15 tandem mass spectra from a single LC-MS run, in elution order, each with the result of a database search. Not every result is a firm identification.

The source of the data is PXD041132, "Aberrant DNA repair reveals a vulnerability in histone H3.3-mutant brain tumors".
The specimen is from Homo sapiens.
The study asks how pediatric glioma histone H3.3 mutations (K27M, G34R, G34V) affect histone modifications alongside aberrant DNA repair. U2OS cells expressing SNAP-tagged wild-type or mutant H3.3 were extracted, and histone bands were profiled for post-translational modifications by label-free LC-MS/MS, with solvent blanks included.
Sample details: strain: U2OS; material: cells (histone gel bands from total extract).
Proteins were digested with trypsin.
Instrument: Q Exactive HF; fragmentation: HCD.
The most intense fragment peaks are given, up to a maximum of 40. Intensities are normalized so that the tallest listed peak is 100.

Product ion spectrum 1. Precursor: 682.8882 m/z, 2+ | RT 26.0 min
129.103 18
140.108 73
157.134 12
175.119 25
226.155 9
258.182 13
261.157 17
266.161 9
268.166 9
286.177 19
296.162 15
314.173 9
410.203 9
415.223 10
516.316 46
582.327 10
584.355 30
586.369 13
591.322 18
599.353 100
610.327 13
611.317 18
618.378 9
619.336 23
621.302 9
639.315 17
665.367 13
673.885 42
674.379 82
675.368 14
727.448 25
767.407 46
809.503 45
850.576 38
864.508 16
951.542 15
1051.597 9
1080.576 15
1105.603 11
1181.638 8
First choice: EK[+56.0262]NQPKPSPKR (about even, 40%)
Annotation: 175.12 (y1), 286.18 (a2), 296.16 (b2-H2O), 314.17 (b2), 410.20 (b3-H2O), 584.36 (y5), 673.89 (precursor-H2O²⁺), 674.38 (precursor-NH3²⁺), 809.50 (y7), 1051.60 (y9)

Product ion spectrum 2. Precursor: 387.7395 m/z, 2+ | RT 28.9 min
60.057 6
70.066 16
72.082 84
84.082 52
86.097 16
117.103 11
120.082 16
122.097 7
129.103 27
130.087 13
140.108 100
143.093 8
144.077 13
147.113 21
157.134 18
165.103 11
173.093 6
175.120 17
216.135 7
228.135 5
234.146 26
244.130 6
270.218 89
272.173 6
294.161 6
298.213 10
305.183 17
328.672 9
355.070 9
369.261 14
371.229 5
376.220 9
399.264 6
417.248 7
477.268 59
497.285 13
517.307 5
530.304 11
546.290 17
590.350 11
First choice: K[+56.0262]ITAASK (highly likely, 85%)
Annotation: 84.08 (immonium K-NH3), 86.10 (immonium L/I), 129.10 (y1-H2O), 130.09 (y1-NH3), 147.11 (y1), 157.13 (a1), 216.14 (y2-H2O), 234.15 (y2), 244.13 (internal TAA), 270.22 (a2), 298.21 (b2), 305.18 (y3), 376.22 (y4), 399.26 (b3), 477.27 (y5), 590.35 (y6)

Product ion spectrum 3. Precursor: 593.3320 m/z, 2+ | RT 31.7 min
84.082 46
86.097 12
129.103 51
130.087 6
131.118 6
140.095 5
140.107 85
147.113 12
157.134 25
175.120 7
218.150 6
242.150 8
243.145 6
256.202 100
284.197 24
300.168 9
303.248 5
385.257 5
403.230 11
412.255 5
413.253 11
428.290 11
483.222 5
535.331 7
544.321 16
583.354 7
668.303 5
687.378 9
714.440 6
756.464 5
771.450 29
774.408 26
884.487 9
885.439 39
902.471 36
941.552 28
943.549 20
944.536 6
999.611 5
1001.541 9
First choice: K[+56.0262]VQSGNINAAK (highly likely, 90%)
Annotation: 84.08 (immonium K-NH3), 86.10 (immonium L/I), 129.10 (y1-H2O), 130.09 (y1-NH3), 147.11 (y1), 157.13 (a1), 218.15 (y2), 256.20 (a2), 284.20 (b2), 403.23 (y4), 412.26 (b3), 687.38 (y7), 774.41 (y8), 885.44 (y9-NH3), 902.47 (y9), 1001.54 (y10)

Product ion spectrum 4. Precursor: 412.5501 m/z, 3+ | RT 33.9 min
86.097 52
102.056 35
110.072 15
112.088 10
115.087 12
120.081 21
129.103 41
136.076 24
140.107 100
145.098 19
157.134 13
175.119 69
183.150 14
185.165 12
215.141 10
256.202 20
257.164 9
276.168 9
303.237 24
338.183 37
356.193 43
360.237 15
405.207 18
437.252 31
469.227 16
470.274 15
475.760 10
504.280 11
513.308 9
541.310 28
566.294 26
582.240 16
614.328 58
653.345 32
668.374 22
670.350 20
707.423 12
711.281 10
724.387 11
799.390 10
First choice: K[+56.0262]REAEEVYR (highly likely, 85%)
Annotation: 102.06 (immonium E), 112.09 (immonium R-NH3), 136.08 (immonium Y), 157.13 (a1), 175.12 (y1), 338.18 (y2), 437.25 (y3), 470.27 (b3), 541.31 (b4), 566.29 (y4), 670.35 (b5), 799.39 (b6)

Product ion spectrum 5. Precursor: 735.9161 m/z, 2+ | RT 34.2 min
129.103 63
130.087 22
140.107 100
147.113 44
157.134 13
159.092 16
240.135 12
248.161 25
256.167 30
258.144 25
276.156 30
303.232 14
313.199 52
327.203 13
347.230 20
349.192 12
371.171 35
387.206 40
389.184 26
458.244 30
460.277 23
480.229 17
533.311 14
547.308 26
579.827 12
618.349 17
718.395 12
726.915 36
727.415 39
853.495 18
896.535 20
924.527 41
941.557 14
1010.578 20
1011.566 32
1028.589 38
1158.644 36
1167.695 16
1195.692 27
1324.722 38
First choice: VGRPTASK[+56.0262]ASK[+56.0262]EK (highly likely, 90%)
Annotation: 129.10 (a2), 130.09 (y1-NH3), 147.11 (y1), 256.17 (internal K[+56.0262]A), 258.14 (y2-H2O), 276.16 (y2), 313.20 (b3), 460.28 (y3), 547.31 (y4), 579.83 (y10²⁺), 618.35 (y5), 726.92 (precursor-H2O²⁺), 727.42 (precursor-NH3²⁺), 853.50 (b8), 896.54 (a9), 924.53 (b9), 1011.57 (b10), 1158.64 (y10), 1167.70 (a11), 1195.69 (b11), 1324.72 (b12)

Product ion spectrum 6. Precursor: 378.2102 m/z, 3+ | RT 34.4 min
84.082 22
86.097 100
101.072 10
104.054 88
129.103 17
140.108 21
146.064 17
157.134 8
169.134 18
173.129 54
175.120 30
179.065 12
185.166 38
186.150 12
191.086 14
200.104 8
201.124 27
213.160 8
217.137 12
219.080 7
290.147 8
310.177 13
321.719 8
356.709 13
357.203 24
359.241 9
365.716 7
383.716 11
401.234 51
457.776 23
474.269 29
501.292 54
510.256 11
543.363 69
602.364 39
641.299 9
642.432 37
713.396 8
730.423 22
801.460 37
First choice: MSLAQKK[+56.0262]DR (highly likely, 85%)
Annotation: 84.08 (immonium K-NH3), 86.10 (immonium L/I), 101.07 (immonium Q), 104.05 (immonium M), 173.13 (internal SL-CO), 175.12 (y1), 191.09 (a2), 200.10 (internal AQ), 201.12 (internal SL), 219.08 (b2), 290.15 (y2), 356.71 (y5-H2O²⁺), 357.20 (y5-NH3²⁺), 365.72 (y5²⁺), 401.23 (y6²⁺), 457.78 (y7²⁺), 474.27 (y3), 501.29 (y8²⁺), 602.36 (y4), 713.40 (y5-NH3), 730.42 (y5), 801.46 (y6)

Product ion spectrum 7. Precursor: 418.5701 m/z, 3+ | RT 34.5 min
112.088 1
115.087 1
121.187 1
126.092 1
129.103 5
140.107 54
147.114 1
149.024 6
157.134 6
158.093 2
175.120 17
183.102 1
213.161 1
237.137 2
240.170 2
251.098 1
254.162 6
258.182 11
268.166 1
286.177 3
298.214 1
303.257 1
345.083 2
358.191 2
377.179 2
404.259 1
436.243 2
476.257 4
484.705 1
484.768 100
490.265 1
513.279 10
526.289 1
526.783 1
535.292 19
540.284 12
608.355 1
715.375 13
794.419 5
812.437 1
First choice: K[+56.0262]TPRPQLSDR (highly likely, 85%) / [+56.0262]-KTPRPQLSDR (less likely, 5%)
Annotation, taking the likeliest candidate: 112.09 (immonium R-NH3), 157.13 (a1), 158.09 (y1-NH3), 175.12 (y1), 254.16 (internal PR), 258.18 (a2), 268.17 (b2-H2O), 286.18 (b2), 358.19 (y6²⁺), 377.18 (y3), 436.24 (y7²⁺), 476.26 (y8-NH3²⁺), 484.77 (y8²⁺), 490.27 (y4), 526.29 (y9-H2O²⁺), 526.78 (y9-NH3²⁺), 535.29 (y9²⁺), 715.38 (y6)

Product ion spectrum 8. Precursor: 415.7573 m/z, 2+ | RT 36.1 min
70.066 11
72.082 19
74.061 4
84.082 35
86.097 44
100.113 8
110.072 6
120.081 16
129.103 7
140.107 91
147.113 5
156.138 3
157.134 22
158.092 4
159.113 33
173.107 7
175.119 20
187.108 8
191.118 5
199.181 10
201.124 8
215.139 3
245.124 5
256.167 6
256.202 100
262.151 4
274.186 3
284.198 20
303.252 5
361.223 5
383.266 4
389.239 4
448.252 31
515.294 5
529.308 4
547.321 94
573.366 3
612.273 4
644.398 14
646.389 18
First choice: K[+56.0262]VVSVSR (highly likely, 90%)
Annotation: 72.08 (immonium V), 157.13 (a1), 158.09 (y1-NH3), 159.11 (internal VS-CO), 175.12 (y1), 187.11 (internal VS), 245.12 (y2-NH3), 256.20 (a2), 262.15 (y2), 284.20 (b2), 361.22 (y3), 383.27 (b3), 448.25 (y4), 529.31 (y5-H2O), 547.32 (y5), 646.39 (y6)

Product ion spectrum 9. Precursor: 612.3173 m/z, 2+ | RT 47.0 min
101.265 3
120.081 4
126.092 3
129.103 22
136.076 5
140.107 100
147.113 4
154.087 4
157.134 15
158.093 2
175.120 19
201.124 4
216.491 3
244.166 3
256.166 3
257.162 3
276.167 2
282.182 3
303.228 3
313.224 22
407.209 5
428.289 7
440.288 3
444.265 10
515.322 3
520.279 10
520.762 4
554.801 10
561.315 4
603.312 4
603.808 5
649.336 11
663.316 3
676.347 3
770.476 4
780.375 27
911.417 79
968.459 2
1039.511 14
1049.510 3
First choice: K[+56.0262]KMMEIMTR (more likely than not, 75%) / KK[+56.0262]MMEIMTR (less likely, 15%)
Annotation, taking the likeliest candidate: 157.13 (a1), 158.09 (y1-NH3), 175.12 (y1), 276.17 (y2), 313.22 (b2), 407.21 (y3), 444.27 (b3), 603.31 (precursor-H2O²⁺), 603.81 (precursor-NH3²⁺), 649.34 (y5), 780.38 (y6), 911.42 (y7), 1039.51 (y8)

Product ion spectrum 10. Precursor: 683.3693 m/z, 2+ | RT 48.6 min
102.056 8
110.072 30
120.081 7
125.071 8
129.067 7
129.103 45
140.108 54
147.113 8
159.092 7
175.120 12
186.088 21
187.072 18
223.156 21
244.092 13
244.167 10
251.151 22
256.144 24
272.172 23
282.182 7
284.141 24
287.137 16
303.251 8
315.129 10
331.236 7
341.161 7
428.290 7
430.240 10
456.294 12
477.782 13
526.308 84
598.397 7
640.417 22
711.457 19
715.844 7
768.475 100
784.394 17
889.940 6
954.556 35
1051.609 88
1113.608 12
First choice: AGGEPWGAK[+56.0262]K[+56.0262]PR (highly likely, 90%)
Annotation: 102.06 (immonium E), 129.07 (b2), 159.09 (immonium W), 175.12 (y1), 186.09 (b3), 187.07 (internal GE), 244.09 (internal GGE), 256.14 (internal PW-CO), 272.17 (y2), 282.18 (internal K[+56.0262]P), 284.14 (internal PW), 287.14 (a4), 315.13 (b4), 341.16 (internal PWG), 456.29 (y3), 477.78 (y7²⁺), 526.31 (y8²⁺), 640.42 (y4), 711.46 (y5), 768.48 (y6), 954.56 (y7), 1051.61 (y8)

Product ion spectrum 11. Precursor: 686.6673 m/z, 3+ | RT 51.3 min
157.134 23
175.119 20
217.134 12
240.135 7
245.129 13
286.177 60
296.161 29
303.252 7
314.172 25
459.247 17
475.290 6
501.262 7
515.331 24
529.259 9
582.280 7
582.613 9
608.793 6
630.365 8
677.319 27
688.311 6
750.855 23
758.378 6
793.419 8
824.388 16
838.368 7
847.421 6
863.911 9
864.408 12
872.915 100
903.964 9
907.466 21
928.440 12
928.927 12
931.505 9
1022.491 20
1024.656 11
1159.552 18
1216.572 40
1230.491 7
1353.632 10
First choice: K[+56.0262]EPFFHGHDNYDQLVR (more likely than not, 80%) / [+56.0262]-KEPFFHGHDNYDQLVR (less likely, 10%)
Annotation, taking the likeliest candidate: 157.13 (a1), 175.12 (y1), 217.13 (internal PF-CO), 245.13 (internal PF), 286.18 (a2), 296.16 (b2-H2O), 314.17 (b2), 515.33 (y4), 529.26 (internal PFFH), 582.28 (y14³⁺), 582.61 (y14³⁺ 13C), 608.79 (y10²⁺), 677.32 (y11²⁺), 750.86 (y12²⁺), 793.42 (y6), 824.39 (y13²⁺), 863.91 (y14-H2O²⁺), 864.41 (y14-NH3²⁺), 872.92 (y14²⁺), 907.47 (y7), 928.93 (y15-NH3²⁺), 1022.49 (y8), 1159.55 (y9), 1216.57 (y10), 1353.63 (y11)

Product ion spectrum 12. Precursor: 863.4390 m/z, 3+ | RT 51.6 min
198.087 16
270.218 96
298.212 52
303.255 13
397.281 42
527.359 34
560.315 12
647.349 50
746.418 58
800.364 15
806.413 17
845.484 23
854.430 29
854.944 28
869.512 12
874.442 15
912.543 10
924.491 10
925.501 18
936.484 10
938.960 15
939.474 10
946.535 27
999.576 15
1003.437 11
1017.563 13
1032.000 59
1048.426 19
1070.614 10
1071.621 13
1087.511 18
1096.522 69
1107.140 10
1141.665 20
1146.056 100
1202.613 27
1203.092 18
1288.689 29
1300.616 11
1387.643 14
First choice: K[+56.0262]LVEGEEGRMDSPSATVVSAVQSR (highly likely, 90%)
Annotation: 270.22 (a2), 298.21 (b2), 397.28 (b3), 560.32 (y5), 647.35 (y6), 746.42 (y7), 845.48 (y8), 874.44 (y17²⁺), 938.96 (y18²⁺), 946.54 (y9), 1017.56 (y10), 1032.00 (y20²⁺), 1087.51 (y21-H2O²⁺), 1096.52 (y21²⁺), 1146.06 (y22²⁺), 1288.69 (y13), 1300.62 (b11), 1387.64 (b12)

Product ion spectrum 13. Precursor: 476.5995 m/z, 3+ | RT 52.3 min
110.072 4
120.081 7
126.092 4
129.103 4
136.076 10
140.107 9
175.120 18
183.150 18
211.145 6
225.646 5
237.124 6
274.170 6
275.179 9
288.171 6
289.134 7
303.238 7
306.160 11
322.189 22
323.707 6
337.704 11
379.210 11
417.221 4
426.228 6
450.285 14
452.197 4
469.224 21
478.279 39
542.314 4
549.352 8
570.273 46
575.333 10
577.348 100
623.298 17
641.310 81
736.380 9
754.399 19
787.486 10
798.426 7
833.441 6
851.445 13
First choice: K[+56.0262]HGVVPLATYMR (highly likely, 85%) / [+56.0262]-KHGVVPLATYMR (less likely, 5%)
Annotation, taking the likeliest candidate: 110.07 (immonium H), 136.08 (immonium Y), 175.12 (y1), 183.15 (internal PL-CO), 211.15 (internal PL), 289.13 (y2-NH3), 306.16 (y2), 322.19 (b2), 337.70 (b6²⁺), 379.21 (b3), 417.22 (y7-H2O²⁺), 426.23 (y7²⁺), 450.29 (a4), 452.20 (y3-NH3), 469.22 (y3), 478.28 (b4), 549.35 (a5), 570.27 (y4), 577.35 (b5), 623.30 (y5-H2O), 641.31 (y5), 736.38 (y6-H2O), 754.40 (y6), 787.49 (b7), 833.44 (y7-H2O), 851.45 (y7)

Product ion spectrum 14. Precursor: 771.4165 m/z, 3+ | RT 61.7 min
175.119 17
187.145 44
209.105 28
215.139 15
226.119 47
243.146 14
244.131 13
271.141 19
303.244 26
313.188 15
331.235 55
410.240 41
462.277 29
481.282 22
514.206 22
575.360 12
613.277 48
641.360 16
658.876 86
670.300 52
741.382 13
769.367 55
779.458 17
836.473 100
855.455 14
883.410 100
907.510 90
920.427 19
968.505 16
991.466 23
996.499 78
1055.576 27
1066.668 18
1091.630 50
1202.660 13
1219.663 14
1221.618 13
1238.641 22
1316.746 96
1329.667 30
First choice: AHSSMVGVNLPQK[+56.0262]AGGFLMK[+56.0262]K (highly likely, 90%)
Annotation: 209.11 (b2), 226.12 (internal PQ), 271.14 (internal GVN), 313.19 (internal QK[+56.0262]), 331.24 (y2), 410.24 (internal PQK[+56.0262]), 462.28 (y3), 481.28 (internal PQK[+56.0262]A), 514.21 (b5), 575.36 (y4), 613.28 (b6), 658.88 (y11²⁺), 670.30 (b7), 769.37 (b8), 779.46 (y6), 836.47 (y7), 883.41 (b9), 907.51 (y8), 968.51 (a10), 996.50 (b10), 1091.63 (y9), 1202.66 (y10-NH3), 1221.62 (b12), 1316.75 (y11)

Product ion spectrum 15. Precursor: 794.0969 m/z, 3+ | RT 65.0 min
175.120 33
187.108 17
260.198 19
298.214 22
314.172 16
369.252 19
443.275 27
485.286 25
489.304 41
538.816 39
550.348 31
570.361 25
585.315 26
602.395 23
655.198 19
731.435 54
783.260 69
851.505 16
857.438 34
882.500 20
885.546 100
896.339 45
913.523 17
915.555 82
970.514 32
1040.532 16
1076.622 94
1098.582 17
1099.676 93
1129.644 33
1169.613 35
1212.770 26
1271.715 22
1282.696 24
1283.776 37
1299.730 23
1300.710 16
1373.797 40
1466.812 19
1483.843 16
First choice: VSSFEEK[+56.0262]MISDAIPELKASIK isolated at M+2 (about even, 40%)
Annotation: 187.11 (b2), 260.20 (y2), 443.28 (y8²⁺), 885.55 (y8), 1271.72 (y12)